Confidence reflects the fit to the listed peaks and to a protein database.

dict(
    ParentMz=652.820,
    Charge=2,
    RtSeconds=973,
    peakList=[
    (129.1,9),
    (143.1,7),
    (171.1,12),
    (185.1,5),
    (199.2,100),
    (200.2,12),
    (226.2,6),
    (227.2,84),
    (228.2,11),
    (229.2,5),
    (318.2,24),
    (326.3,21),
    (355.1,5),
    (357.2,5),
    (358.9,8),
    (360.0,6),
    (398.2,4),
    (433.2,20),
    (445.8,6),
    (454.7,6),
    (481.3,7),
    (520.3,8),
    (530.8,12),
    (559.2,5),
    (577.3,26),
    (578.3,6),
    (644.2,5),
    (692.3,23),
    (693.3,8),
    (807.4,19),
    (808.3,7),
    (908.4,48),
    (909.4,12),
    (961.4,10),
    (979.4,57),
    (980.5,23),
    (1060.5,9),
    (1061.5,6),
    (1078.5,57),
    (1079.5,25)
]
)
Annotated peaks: y1-H2O = 129.1; a2 = 199.2; b2 = 227.2; y3 = 318.2; b3 = 326.3; y4 = 433.2; y9-H2O(2+) = 445.8; y9(2+) = 454.7; y5 = 520.3; y11-H2O(2+) = 530.8; y6-H2O = 559.2; y6 = 577.3; y6 13C = 578.3; y7 = 692.3; y7 13C = 693.3; y8 = 807.4; y8 13C = 808.3; y9 = 908.4; y9 13C = 909.4; y10-H2O = 961.4; y10 = 979.4; y10 13C = 980.5; y11-H2O = 1060.5; y11 = 1078.5; y11 13C = 1079.5
Interpretation: LIVATDDGSN(+0.98)GNK
Conf.: almost certain
PTMs: deamidation on N10
Molecular formula: C53H89N15O23
Observed mass: 1303.625 Da

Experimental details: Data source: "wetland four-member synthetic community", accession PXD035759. Sample conditions: organism: Ruminiclostridium cellulolyticum + Desulfovibrio vulgaris + Methanospirillum hungatei + Methanosaeta concilii; strain: H10 + Hildenborough + JF-1 + GP6; material: cells (quad-culture cell pellet); medium: modified VM medium with 10 g/L cellulose. Protein digestion was performed with trypsin. The measurements used LTQ Orbitrap Elite as the mass spectrometer and HCD for fragmentation. The fragment scans are low resolution (about ±0.5 m/z).